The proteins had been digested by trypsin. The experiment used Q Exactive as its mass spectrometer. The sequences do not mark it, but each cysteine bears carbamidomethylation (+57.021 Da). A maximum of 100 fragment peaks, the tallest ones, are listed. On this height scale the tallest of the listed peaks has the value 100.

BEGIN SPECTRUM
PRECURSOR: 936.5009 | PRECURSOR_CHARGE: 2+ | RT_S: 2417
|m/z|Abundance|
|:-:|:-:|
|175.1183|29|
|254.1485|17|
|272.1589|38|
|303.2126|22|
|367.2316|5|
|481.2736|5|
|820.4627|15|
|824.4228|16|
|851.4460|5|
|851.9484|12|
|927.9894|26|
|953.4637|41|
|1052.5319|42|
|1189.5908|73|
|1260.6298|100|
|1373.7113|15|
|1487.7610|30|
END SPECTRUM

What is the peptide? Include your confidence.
{"GITINIAHVEYQTEKR": 0.99}

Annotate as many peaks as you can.
175.12	y1
254.15	b3-H2O
272.16	b3
303.21	y2
367.23	b4-H2O
481.27	b5-H2O
820.46	b8
824.42	y6
851.45	y14(2+)
927.99	prec-NH3(2+)
953.46	y7
1052.53	y8
1189.59	y9
1260.63	y10
1373.71	y11
1487.76	y12

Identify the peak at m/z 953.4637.
The peak at m/z 953.4637 is y7: the last 7 residues (EYQTEKR), charge 1+.